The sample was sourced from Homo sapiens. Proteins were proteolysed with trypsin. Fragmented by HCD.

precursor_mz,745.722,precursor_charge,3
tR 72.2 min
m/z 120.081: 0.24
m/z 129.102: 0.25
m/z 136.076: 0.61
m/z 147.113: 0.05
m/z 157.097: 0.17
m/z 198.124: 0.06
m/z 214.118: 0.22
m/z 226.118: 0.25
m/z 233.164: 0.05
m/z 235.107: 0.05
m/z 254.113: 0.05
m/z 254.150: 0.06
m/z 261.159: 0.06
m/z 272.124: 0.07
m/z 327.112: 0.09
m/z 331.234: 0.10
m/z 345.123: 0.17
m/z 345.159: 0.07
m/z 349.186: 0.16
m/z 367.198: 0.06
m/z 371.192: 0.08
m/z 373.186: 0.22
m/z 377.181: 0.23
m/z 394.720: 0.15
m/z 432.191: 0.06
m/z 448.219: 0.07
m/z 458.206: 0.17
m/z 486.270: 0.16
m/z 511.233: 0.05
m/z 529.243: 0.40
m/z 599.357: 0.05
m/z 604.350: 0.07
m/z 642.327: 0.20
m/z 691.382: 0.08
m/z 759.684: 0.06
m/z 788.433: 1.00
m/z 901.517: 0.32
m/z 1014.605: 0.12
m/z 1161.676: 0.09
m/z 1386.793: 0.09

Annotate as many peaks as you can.
mz,ion
788.433,y7
136.076,imm Y
529.243,int(PSC(cam)IA)
901.517,y8
129.102,a1
226.118,int(PQ)
120.081,imm F
377.181,b3
373.186,int(PQF)
214.118,b2
642.327,int(PSC(cam)IAI)
157.097,b1
345.123,int(PSC(cam))
458.206,int(IPSC(cam))
349.186,a3
486.270,int(PQFI)
394.720,y7(2+)
1014.605,y9
331.234,y3
1161.676,y10
327.112,int(PSC(cam)-18)
1386.793,y12
691.382,y6
345.159,int(C(cam)IA)
448.219,b4
604.350,y5
261.159,int(FI)
432.191,int(SC(cam)IA)
198.124,int(PQ-28)
599.357,int(PQFII)
147.113,y1
235.107,int(YA)
233.164,int(FI-28)

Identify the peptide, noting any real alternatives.
- (carb)-LGYAGNTEPQFIIPSC(cam)IAIK	99%

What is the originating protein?
Actin-related protein 3 (ACTR3, P61158), residues 19 to 38.

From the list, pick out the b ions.
b1, b2, b3 and b4.

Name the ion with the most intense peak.
For m/z 788.433, the assignment is y7: the last 7 residues (PSCIAIK), charge 1+.